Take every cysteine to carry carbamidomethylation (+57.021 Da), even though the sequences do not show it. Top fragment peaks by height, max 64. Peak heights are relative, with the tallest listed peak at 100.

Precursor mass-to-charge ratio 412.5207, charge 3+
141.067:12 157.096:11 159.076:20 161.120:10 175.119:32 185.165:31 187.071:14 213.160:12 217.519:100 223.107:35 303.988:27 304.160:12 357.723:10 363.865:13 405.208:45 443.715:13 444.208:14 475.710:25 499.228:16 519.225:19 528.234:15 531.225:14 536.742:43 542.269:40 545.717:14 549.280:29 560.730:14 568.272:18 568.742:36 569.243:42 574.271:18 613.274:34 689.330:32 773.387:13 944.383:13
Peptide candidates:
- VGENM[+15.9949]FHTER (0.99)
Mods: oxidation on M5 | Molecular formula: C51H78N16O18S | Calculated monoisotopic mass: 1234.5401 Da | Precursor error: +0.2 ppm | Share of listed intensity explained: 39% | Backbone bonds with an ion: 8 of 9 | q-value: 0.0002 | From protein: NADH dehydrogenase [ubiquinone] 1 alpha subcomplex subunit 13 (ndufa13, Q6PC49) | Position in protein: 106-115 | Measured neutral mass: 1234.540 Da
Matched peaks:
b2+ 157.096
y1+ 175.119
y2+ 304.160
y3+ 405.208
y7++ 475.710
b9++ 531.225
y9-CH4SO++ 536.742
y4+ 542.269
y9++ 568.742
y9++ isotope 569.243
y5+ 689.330

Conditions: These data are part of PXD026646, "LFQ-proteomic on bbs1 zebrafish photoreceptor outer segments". Origin (species): Danio rerio. Sample conditions: material: photoreceptor outer segments (retina); genotype: bbs1 knockout; time: adult, 5 months; extract: sucrose gradient enriched outer segments. Proteins were proteolysed with trypsin. The instrument was Q Exactive HF, and the fragmentation method was HCD.